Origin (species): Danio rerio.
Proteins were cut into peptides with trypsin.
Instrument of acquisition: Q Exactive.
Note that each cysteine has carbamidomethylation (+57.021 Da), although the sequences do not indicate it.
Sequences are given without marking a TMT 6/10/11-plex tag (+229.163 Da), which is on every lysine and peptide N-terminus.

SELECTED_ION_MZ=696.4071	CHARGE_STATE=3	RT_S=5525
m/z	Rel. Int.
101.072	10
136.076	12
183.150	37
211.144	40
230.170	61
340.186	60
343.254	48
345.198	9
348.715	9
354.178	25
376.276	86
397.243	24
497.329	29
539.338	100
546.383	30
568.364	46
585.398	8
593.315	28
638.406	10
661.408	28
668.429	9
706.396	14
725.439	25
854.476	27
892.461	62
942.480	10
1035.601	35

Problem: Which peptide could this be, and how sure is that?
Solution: LPGAQPLEVVESVYK (prob. 99%)

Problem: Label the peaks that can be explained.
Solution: 101.07 = imm(Q), 136.08 = imm(Y), 183.15 = PL-CO internal, 211.14 = PL internal, 230.17 = cleaved tag, 340.19 = PLE internal, 343.25 = b1, 354.18 = PGAQ internal, 376.28 = y1, 497.33 = b3, 539.34 = y2, 568.36 = b4, 638.41 = y3, 725.44 = y4, 854.48 = y5, 1035.60 = b8
Probable second peptide in the scan: DFTLADLQEYDGLK [z=3] - 546.38 = y3, 593.32 = b3, 661.41 = y4, 706.40 = b4, 892.46 = b6